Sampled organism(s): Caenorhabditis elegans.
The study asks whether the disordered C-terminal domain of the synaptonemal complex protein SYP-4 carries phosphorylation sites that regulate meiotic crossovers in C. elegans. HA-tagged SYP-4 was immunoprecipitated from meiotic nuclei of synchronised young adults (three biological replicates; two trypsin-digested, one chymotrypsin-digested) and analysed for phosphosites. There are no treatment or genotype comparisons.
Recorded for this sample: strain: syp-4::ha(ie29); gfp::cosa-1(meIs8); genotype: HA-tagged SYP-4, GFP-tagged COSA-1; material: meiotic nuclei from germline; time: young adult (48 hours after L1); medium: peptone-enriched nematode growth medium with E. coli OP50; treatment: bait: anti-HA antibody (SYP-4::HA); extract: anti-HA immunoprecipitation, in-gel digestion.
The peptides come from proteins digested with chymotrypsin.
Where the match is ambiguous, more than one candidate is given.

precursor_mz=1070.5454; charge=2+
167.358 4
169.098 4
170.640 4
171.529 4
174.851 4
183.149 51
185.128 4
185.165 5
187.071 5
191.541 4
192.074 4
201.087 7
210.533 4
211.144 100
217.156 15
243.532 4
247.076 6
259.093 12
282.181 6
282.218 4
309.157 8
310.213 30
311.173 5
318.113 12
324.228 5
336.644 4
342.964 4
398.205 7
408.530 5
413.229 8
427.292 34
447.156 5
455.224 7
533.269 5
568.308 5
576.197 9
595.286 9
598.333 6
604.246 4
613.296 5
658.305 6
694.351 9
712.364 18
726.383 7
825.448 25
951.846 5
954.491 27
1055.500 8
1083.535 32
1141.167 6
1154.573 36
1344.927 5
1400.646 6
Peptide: VPASAAGSAIEEAMDAEIPLVV, good
Monoisotopic mass: 2139.0769 Da; Error: -0.3 ppm; Bonds covered: 8 of 21; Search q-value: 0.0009; From protein: Succinate--CoA ligase [ADP/GDP-forming] subunit alpha, mitochondrial (sucl-1, P53596); Position in protein: 98-119; Organism: Caenorhabditis elegans; Precursor neutral mass: 2139.076 Da
Identified fragments: 1154.573 (b13) | 427.292 (y4) | 1083.535 (b12) | 310.213 (PLV internal) | 954.491 (b11) | 825.448 (b10) | 712.364 (b9) | 217.156 (y2) | 318.113 (AMD internal) | 694.351 (b9-H2O) | 398.205 (PASAA internal) | 455.224 (PASAAG internal) | 1400.646 (b15) | 324.228 (IPL internal) | 447.156 (EAMD internal)